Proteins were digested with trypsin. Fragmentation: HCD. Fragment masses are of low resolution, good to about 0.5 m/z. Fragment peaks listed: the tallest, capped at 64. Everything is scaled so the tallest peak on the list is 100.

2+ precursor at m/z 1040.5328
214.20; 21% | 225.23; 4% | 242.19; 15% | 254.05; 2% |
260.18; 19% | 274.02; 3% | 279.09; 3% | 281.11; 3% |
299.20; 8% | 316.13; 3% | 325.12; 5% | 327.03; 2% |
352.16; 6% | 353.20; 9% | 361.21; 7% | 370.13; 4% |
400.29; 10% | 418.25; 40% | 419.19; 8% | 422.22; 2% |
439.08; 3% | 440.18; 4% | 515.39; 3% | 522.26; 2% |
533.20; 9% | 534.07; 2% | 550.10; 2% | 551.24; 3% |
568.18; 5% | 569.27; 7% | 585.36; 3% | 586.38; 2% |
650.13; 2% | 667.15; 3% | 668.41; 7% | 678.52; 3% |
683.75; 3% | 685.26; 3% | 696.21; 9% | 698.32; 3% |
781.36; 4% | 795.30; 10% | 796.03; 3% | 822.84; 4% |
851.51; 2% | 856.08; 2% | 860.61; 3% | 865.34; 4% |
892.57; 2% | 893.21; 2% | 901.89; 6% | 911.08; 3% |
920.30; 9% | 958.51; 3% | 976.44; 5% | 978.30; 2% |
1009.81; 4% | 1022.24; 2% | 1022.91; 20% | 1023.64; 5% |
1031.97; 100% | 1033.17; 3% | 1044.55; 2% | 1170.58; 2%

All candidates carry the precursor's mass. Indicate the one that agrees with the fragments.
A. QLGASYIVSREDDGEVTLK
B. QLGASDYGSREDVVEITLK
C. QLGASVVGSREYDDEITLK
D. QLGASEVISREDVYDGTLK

D, which is QLGASEVISREDVYDGTLK. Series b and y, matched ions: 10 for A, 10 for B, 11 for C and 19 for D.

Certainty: very high
Interpreted peaks:
214.20,a2
225.23,b2-NH3
242.19,b2
260.18,y2
281.11,b3-H2O
299.20,b3
352.16,b4-H2O
353.20,b4-NH3
361.21,y3
370.13,b4
400.29,y4-H2O
418.25,y4
419.19,y4 13C
439.08,b5-H2O
440.18,b5-NH3
533.20,y5
534.07,y5 13C
568.18,b6-H2O
569.27,b6-NH3
668.41,b7-NH3
685.26,b7
696.21,y6
781.36,b8-NH3
795.30,y7
920.30,y17^2
1023.64,b10-H2O
1031.97,parent-H2O^2
1170.58,b11